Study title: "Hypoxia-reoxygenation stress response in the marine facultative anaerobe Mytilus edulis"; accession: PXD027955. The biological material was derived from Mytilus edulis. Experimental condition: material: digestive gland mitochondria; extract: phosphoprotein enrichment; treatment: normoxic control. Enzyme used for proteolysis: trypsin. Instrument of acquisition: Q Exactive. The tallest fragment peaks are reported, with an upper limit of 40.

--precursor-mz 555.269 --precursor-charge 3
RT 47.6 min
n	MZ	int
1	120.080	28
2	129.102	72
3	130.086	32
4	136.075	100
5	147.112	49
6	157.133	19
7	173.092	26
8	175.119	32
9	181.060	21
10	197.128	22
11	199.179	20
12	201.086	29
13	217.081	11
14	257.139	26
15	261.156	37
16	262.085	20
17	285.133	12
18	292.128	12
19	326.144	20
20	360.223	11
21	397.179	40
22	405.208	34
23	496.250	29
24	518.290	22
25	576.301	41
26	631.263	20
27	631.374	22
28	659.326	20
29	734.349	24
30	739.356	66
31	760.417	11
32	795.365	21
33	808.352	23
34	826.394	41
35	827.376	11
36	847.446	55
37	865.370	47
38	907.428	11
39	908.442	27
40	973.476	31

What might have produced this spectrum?
STHAVQDSVYSEVNK
Chance of being right: 0.99

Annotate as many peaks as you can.
y1-H2O 129.102, y1-NH3 130.086, immonium Y 136.075, y1 147.112, SE internal 217.081, y2 261.156, b3 326.144, y3 360.223, b4 397.179, b5 496.250, y5 576.301, y6 739.356, b8-H2O 808.352, b9-H2O 907.428, y8-NH3 908.442

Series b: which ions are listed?
b3, b4 and b5.

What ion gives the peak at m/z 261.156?
m/z 261.156 is identified as y2, representing the last 2 residues (NK), charge 1+.